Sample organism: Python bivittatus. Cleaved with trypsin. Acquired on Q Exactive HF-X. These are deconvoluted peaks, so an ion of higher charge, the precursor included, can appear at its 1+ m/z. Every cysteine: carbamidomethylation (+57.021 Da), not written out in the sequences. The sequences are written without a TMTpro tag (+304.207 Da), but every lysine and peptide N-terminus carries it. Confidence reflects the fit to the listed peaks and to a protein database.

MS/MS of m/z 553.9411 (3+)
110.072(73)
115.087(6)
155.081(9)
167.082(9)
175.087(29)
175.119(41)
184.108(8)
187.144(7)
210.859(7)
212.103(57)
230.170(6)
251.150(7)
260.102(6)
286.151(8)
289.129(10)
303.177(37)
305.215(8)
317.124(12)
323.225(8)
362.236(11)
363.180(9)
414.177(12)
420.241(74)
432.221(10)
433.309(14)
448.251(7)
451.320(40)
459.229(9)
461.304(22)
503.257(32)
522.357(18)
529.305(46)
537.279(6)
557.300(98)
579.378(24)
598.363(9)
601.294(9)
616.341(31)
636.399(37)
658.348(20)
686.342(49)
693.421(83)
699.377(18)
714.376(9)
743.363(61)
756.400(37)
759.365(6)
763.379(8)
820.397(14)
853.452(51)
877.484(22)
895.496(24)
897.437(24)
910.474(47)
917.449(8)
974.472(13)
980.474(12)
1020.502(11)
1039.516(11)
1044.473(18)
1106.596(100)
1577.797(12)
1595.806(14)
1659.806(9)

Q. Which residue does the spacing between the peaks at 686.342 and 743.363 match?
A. Peak-to-peak difference 57.021; matches glycine (G), residue mass 57.021.

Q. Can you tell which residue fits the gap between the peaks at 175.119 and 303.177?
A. The distance between the peaks is 128.058, which fits the residue mass of glutamine (Q), 128.059.

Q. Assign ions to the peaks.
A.
y1: 175.119
y2: 303.177
y3: 432.221
y4: 503.257
y5: 616.341
y6: 763.379
y7: 820.397
y8: 917.449
y8++: 459.229
y9: 974.472
b1: 420.241
b2: 557.300
b3: 686.342
b4: 743.363
b6: 897.437
b7: 1044.473
y2-NH3: 286.151
y6-CH4SO: 699.377
y7-CH4SO: 756.400
y8-CH4SO: 853.452
y9-CH4SO: 910.474
y10-CH4SO: 1039.516
b4-H2O++: 363.180
b7-CH4SO: 980.474
a2: 529.305
a3: 658.348
precursor: 1659.806
int(GP): 155.081
int(GPG): 212.103
imm(H): 110.072
whole tag: 305.215

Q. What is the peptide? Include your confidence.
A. DHEGPGM(ox)LAEQR [99%]

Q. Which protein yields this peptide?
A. Vacuolar protein sorting-associated protein 11 homolog (VPS11, A0A9F3QU93), residues 421 to 432.

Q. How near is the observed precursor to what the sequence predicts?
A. m/z (calc) = 553.9408; error = +0.5 ppm.

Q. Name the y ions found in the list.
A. y1, y2, y3, y4, y5, y6, y7, y8 and y9.

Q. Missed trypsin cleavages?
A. No missed sites.